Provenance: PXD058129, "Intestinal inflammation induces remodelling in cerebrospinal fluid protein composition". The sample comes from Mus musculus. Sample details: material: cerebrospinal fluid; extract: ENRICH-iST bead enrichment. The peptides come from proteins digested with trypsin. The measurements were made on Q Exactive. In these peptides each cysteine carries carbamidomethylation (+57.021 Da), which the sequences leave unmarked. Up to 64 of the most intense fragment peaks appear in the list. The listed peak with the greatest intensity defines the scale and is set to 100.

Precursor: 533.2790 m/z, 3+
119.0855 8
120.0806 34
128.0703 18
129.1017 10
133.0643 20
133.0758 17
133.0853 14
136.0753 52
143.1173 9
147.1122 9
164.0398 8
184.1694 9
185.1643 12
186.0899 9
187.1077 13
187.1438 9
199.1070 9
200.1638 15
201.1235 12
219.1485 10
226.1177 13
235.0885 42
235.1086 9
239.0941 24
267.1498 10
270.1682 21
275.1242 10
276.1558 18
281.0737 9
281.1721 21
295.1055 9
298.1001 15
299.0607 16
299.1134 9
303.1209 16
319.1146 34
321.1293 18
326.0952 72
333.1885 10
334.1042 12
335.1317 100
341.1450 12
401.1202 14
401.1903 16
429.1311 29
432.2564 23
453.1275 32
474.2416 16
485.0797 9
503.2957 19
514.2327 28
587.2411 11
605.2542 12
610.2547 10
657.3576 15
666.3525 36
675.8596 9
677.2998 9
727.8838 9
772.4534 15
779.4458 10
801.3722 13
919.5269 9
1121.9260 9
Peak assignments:
ion	m/z
y3 +TGR	333.1885
y4 +V	432.2564
y5 +A	503.2957
y6 +Y	666.3525
y7 +L	779.4458
b3 +PGA	226.1177
b4 +D	341.1450
b6 +YT	605.2542
b6-H2O	587.2411
b8-H2O	801.3722
Imm-Y	136.0753
Shortlist:
- PGADYTITLYAVTGR 0.99
Elemental formula: C72H112N18O23 | Monoisotopic mass: 1596.8148 Da | Share of listed intensity explained: 18% | Bonds covered: 8 of 14 | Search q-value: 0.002 | Organism: Mus musculus